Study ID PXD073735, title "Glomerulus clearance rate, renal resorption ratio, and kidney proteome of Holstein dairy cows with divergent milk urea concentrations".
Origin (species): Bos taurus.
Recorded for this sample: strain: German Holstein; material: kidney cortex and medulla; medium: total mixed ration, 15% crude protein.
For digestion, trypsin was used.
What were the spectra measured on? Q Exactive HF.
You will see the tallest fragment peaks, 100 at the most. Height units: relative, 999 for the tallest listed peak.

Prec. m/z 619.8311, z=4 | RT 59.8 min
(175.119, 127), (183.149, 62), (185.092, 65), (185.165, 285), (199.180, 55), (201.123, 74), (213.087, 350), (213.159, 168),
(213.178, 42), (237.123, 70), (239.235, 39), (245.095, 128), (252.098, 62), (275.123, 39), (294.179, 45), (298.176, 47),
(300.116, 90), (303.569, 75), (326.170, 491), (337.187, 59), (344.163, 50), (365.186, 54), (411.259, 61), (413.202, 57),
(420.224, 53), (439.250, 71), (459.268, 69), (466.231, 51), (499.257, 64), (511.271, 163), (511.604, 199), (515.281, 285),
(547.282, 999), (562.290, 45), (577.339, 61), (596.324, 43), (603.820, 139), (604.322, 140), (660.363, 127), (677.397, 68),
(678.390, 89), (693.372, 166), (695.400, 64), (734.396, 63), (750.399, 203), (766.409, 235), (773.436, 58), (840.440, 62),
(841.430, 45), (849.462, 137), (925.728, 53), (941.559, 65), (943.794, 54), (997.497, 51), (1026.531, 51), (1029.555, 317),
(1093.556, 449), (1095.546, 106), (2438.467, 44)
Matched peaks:
y1+ +R	175.119
y4+ +QGV	459.268
y5+ +H	596.324
y6+ +P	693.372
y7+ +G	750.399
y8+ +V	849.462
y10+ +PM(+15.99)	1093.556
y10++	547.282
y10+++	365.186
y11++ +L	603.820
y12++ +I	660.363
y14++ +PD	766.409
y14+++	511.271
b2+ +IV	213.159
b7+	695.400
y10-CH4SO+	1029.555
y10-CH4SO++	515.281
b6-NH3+	577.339
b7-H2O+	677.397
b7-NH3+	678.390
b8-NH3+	841.430
a2+	185.165
internal SP	185.092
internal PD	213.087
internal PM(+15.99)	245.095
internal SPD	300.116
internal PDI	326.170
internal PM(+15.99)V	344.163
internal SPDI	413.202
internal PDIL	439.250
y14+++ isotope	511.604
y11++ isotope	604.322
First choice: IVNGPITYSPDILPM(+15.99)VGPHQGVR
Conf.: confident
Formula: C111H178N30O32S | Matched intensity: 79% | Protein: Dimethylglycine dehydrogenase (DMGDH, F1MDJ6) | Residues: 367-389 | Species: Bos taurus | Neutral mass: 2475.295 Da | Residues the ladder does not order: I1-V2, N3-T7, Y8-S9, P10-D11, P14-M15, Q20-V22